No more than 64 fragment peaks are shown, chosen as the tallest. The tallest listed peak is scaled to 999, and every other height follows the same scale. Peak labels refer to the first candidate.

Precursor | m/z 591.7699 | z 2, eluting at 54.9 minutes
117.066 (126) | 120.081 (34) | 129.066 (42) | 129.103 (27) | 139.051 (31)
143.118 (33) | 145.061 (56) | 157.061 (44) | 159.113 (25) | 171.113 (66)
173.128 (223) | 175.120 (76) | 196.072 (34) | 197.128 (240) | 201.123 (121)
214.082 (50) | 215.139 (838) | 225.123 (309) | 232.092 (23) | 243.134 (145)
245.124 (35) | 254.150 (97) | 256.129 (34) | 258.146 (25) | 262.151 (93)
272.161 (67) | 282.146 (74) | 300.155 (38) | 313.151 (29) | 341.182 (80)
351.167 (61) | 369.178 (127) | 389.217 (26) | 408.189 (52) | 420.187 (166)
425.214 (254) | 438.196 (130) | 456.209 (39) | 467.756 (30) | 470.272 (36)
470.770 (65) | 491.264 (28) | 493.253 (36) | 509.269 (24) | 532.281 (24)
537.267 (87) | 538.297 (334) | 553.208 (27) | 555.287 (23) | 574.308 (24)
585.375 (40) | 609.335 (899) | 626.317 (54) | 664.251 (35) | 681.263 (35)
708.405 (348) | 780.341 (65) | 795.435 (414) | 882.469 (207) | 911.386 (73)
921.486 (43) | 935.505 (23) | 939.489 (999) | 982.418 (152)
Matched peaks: [(553.21, "y4"), (681.26, "y5"), (780.34, "y6"), (911.39, "y7"), (982.42, "y8"), (201.12, "b2"), (272.16, "b3"), (129.10, "y1-H2O"), (664.25, "y5-NH3"), (254.15, "b3-H2O"), (173.13, "a2")]
Leading candidate: SLAMVQQEC[Methylthio]K (0.90)
Mods: methylthio (MMTS) blocking on C9 | Theoretical neutral mass: 1181.5243 Da | Mass error: +0.8 ppm | Intensity explained: 11% | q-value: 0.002 | From protein: Afamin (Afm, P36953) | Observed mass: 1181.525 Da | Order not shown by the fragments: S1-L2, Q7-K10
Looks chimeric with: ELGSSVALYSR [z=2] - y1 175.12, b2 243.13, y2 262.15, b3 300.16, y3 425.21, y4 538.30, y5 609.34, y6 708.41, y7 795.44, y8 882.47, y9 939.49

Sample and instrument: The sample comes from Rattus norvegicus. The study asks how a spontaneous nonsense mutation in the Tuft1 gene, found in the BXH6 recombinant inbred rat strain, affects glucose and lipid metabolism. Liver proteomes of four wild-type and four Tuft1 mutant BXH6 rats were compared by label-free DDA proteomics. Digestion: trypsin. Instrument: Orbitrap Exploris 480; fragmentation: HCD.